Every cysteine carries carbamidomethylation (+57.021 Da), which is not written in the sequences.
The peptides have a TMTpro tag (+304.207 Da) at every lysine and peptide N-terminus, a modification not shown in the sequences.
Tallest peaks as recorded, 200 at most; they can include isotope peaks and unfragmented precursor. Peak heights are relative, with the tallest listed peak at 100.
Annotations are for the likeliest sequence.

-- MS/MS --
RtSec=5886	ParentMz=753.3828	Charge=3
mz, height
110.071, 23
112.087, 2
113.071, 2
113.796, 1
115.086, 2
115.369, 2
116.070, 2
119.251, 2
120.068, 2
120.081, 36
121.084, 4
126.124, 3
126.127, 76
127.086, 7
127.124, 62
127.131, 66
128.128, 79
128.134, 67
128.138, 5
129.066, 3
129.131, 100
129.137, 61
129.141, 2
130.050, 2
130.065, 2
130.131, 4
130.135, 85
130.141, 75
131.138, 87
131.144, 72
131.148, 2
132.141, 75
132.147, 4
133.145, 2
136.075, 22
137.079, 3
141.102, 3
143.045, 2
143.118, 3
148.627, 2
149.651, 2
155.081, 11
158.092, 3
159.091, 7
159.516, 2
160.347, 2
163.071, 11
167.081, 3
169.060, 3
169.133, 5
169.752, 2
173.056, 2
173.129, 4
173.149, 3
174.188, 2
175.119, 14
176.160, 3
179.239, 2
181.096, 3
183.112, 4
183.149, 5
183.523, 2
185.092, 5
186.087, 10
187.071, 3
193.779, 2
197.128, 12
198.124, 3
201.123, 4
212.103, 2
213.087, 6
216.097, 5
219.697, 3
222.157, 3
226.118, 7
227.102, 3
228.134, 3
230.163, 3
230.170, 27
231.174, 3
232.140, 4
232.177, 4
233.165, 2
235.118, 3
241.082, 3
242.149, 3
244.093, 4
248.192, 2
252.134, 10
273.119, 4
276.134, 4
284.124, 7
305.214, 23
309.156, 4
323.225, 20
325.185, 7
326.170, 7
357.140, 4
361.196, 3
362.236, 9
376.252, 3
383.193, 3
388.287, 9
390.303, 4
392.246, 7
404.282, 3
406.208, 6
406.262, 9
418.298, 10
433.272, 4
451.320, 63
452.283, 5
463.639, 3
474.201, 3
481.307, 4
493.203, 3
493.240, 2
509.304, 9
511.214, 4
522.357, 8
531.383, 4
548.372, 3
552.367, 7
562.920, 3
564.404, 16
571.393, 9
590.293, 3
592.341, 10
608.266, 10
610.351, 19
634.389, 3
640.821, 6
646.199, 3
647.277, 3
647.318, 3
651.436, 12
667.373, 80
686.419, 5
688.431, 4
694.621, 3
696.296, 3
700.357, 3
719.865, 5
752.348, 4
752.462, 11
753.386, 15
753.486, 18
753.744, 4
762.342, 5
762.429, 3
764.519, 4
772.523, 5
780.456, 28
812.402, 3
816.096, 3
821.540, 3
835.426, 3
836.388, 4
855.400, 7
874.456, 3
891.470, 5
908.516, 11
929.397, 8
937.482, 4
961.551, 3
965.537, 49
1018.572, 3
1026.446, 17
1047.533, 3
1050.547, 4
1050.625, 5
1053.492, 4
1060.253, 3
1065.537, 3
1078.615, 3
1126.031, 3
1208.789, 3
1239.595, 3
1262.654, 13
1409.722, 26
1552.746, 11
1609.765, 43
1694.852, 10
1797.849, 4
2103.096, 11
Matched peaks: y2 (163.071), y11 (929.397), y12 (1026.446), b1 (362.236), b2 (509.304), b3 (610.351), b4 (667.373), b5 (780.456), b6 (908.516), b7 (965.537), b8 (1078.615), y3-18 (216.097), y4-18 (273.119), b3-18 (592.341), a2 (481.307), a5 (752.462), a8 (1050.625), parent^3 (753.386), internal PGP (252.134), internal GPPG (309.156), internal GLPG (325.185), internal PSGD (357.140), internal PGPPG (406.208), internal PPGPSG (493.240), internal PGPSGD (511.214), immonium F (120.081), intact tag (305.214), reporter ion (126.124), reporter ion (126.127), reporter ion (127.124), reporter ion (127.131), reporter ion (128.128), reporter ion (128.134), reporter ion (128.138), reporter ion (129.131), reporter ion (129.137), reporter ion (129.141), reporter ion (130.131), reporter ion (130.135), reporter ion (130.141), reporter ion (131.138), reporter ion (131.144), reporter ion (131.148), reporter ion (132.141), reporter ion (132.147), reporter ion (133.145), immonium F iso1 (121.084)
Call: GFTGLQGLPGPPGPSGDQGASG
Match probability: 0.99
Modifications: only the fixed ones
Chemical formula: C92[13C]7H153N25[15N]2O33
Explained intensity: 62%
From protein: Collagen alpha-1(II) chain (Col2a1, P28481)
Residues: 1134-1155
Species: Mus musculus
Specificity: one end was not made by the enzyme
Order not shown by the fragments: P9-G10, P12-A20, S21-G22

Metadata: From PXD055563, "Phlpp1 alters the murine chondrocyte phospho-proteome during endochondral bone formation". Taxonomy: Mus musculus. The sample: material: chondrocytes; extract: total protein (unenriched); fraction: 07. Protein cleavage by trypsin. Measured on Orbitrap Fusion Lumos.